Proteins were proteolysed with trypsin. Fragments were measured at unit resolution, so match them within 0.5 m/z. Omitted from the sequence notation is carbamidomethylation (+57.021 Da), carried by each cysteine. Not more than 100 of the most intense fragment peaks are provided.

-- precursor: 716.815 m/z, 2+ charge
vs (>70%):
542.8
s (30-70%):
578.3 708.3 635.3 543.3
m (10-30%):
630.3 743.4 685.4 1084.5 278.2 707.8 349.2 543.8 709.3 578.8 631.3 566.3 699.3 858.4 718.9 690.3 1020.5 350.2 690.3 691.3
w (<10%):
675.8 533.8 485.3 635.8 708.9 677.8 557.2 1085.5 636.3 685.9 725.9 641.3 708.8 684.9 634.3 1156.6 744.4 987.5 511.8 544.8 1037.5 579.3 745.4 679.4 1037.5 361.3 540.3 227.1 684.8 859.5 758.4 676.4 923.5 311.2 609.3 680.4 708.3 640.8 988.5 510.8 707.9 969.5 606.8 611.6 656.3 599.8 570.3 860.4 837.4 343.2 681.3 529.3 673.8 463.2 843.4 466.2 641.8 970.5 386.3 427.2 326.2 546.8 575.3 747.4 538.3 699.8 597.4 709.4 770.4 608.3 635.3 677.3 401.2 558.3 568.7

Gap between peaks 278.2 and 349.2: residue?
The observed gap, 71.0, agrees with the residue mass of alanine (A), 71.0.

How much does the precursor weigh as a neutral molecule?
Result 1431.615 Da; calc: (m/z − 1.00728) × 2.

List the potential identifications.
YNAPEDIGNHM[Oxidation]R [confident, 99%]

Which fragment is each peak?
y5 = 630.3, y6 = 743.4, y7 = 858.4, y8 = 987.5, y9 = 1084.5, y9++ = 542.8, y10++ = 578.3, y11++ = 635.3, b2 = 278.2, b3 = 349.2, b5 = 575.3, b6 = 690.3, b8 = 860.4, y8-H2O = 969.5, y8-H2O++ = 485.3, y9-H2O++ = 533.8, b5-H2O = 557.2, b8-NH3 = 843.4, parent-H2O++ = 707.8, y5 M+1 = 631.3, y6 M+1 = 744.4, y7 M+1 = 859.5, y8 M+1 = 988.5, y9 M+1 = 1085.5

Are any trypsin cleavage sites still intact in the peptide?
It has none.

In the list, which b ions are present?
b2, b3, b5, b6 and b8.

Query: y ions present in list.
y5, y6, y7, y8, y9, y10 and y11.

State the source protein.
Protein PBN1 (PBN1, P25580), residues 11 to 22.